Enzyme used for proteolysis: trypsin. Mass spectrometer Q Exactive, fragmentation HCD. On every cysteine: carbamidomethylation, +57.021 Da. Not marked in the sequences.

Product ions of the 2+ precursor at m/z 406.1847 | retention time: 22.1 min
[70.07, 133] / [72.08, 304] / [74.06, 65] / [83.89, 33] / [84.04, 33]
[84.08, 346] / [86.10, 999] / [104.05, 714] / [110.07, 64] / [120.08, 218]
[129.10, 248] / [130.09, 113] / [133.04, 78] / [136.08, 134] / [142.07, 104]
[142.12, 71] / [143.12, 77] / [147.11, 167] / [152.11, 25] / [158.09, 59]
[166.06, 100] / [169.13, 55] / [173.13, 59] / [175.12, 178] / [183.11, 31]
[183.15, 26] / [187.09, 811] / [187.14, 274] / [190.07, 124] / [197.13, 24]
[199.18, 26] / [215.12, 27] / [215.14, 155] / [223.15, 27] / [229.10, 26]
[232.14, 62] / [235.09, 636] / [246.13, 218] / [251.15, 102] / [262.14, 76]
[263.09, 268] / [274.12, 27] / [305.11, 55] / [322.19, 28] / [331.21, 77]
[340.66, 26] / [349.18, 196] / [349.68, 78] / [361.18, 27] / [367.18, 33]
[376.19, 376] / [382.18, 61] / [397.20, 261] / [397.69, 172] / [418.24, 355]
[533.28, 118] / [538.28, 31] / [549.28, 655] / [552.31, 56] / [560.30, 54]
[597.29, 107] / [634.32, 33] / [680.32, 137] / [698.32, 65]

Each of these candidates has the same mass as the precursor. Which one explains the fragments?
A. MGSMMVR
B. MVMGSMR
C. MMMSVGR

Answer: C
Count the b and y ions that match: 3 for A, 3 for B and 8 for C.

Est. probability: 0.99
Interpreted peaks: 72.08 immonium V; 104.05 immonium M; 158.09 y1-NH3; 175.12 y1; 215.12 y2-NH3; 232.14 y2; 235.09 a2; 263.09 b2; 331.21 y3; 340.66 y6++; 418.24 y4; 549.28 y5; 680.32 y6